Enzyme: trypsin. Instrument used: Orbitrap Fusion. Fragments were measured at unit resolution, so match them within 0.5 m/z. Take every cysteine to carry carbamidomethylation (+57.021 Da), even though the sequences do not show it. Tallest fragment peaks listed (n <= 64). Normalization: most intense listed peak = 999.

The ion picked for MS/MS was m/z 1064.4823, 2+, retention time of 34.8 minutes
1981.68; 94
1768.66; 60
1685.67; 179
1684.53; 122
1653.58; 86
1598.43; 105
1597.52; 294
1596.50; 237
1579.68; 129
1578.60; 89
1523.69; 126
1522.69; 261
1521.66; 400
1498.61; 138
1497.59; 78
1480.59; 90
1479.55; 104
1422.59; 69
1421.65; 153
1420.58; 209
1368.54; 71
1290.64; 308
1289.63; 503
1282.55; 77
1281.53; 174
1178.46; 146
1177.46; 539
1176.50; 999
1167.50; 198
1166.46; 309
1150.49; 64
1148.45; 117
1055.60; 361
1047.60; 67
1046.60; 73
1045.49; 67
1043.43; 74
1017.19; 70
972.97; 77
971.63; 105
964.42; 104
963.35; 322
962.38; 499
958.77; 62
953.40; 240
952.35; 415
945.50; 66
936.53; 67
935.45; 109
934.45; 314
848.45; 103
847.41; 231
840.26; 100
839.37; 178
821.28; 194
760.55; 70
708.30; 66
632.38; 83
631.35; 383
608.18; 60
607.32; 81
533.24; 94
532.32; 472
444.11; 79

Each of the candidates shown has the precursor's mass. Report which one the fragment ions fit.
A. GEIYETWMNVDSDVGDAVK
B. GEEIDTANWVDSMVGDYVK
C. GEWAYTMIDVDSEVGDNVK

C
Series b and y, matched ions: 2 for A, 2 for B and 24 for C.

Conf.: confident
Identified fragments: 1176.50 [y11], 1177.46 [y11 13C], 1289.63 [y12], 962.38 [y9], 532.32 [y5], 952.35 [b8], 1521.66 [y14], 631.35 [y6], 1055.60 [precursor-H2O^2], 963.35 [y9 13C], 934.45 [b8-H2O], 1166.46 [b10], 1290.64 [y12 13C], 1522.69 [y14 13C], 953.40 [b8 13C], 847.41 [y8], 1420.58 [y13], 1167.50 [b10 13C], 821.28 [b7-H2O], 839.37 [b7], 1281.53 [b11], 1421.65 [y13 13C], 1148.45 [b10-H2O], 935.45 [b8-H2O 13C], 971.63 [y17^2], 1479.55 [b13-H2O], 848.45 [y8 13C], 840.26 [b7 13C], 533.24 [y5 13C], 1981.68 [b18], 1480.59 [b13-H2O 13C], 1578.60 [b14-H2O], 1653.58 [b15], 632.38 [y6 13C], 607.32 [b5], 444.11 [b4], 1497.59 [b13], 1282.55 [b11 13C], 1043.43 [y10-H2O], 1368.54 [b12], 945.50 [y9-NH3], 708.30 [b6], 1768.66 [b16]